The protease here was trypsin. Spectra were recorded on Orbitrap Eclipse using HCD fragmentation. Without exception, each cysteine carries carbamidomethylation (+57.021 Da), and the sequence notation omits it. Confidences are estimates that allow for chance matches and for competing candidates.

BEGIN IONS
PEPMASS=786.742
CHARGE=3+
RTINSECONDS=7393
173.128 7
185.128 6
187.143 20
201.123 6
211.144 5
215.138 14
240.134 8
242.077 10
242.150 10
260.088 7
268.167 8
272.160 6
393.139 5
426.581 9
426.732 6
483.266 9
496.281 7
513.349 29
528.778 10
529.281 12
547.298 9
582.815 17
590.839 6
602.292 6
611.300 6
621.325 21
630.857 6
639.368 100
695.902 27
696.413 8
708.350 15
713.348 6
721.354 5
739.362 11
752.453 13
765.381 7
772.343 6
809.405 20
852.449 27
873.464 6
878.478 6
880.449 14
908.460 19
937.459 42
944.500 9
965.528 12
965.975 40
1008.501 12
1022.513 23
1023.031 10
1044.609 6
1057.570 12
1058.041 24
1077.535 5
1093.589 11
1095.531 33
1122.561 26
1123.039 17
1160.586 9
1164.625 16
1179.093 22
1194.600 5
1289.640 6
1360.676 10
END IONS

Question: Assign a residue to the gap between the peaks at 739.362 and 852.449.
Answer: The two peaks differ by 113.087; this matches leucine or isoleucine (L/I), residue mass 113.084.

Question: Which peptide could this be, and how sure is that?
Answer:
1. GPLLDDGALLQAVSAGATSPEFTK (confidence 99%)

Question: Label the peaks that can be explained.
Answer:
242.150	GAL internal
268.167	b3
496.281	b5
611.300	b6
621.325	y5
708.350	y6
721.354	b8-H2O
739.362	b8
809.405	y7
852.449	b9
880.449	y8
937.459	y9
965.528	b10
1008.501	y10
1093.589	b11
1095.531	y11
1164.625	b12
1194.600	y12

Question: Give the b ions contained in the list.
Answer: b3, b5, b6, b8, b9, b10, b11 and b12.

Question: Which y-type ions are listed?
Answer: y5, y6, y7, y8, y9, y10, y11 and y12.

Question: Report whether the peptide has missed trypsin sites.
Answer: The peptide contains none.